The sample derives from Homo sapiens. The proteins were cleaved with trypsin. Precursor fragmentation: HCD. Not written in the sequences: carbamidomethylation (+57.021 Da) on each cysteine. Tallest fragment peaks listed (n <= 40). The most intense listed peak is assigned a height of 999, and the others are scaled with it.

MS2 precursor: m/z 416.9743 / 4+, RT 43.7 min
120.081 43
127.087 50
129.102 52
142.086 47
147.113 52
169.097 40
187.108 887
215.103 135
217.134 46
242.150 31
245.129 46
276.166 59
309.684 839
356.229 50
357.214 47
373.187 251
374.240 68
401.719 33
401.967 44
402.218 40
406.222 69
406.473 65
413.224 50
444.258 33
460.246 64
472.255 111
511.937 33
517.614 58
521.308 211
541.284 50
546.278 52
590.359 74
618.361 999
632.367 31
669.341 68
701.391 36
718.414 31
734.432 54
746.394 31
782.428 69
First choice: (+43.01)-AFRQLSHLQQHTR, probability 90%
Precursor mass error: +1.5 ppm
Backbone bonds with an ion: 8 of 12
Protein match: Zinc finger protein 384 (ZNF384, Q8TF68)
Residues: 353-365
Species: Homo sapiens
Precursor neutral mass: 1663.868 Da
Residues whose order the peaks leave open: F2-Q4, L5-S6, T12-R13
Explained peaks: y2 = 276.166, y3 = 413.224, y4 = 541.284, y5 = 669.341, y6 = 782.428, y7(2+) = 460.246, y12(3+) = 517.614, b4 = 546.278, b6 = 746.394, imm(F) = 120.081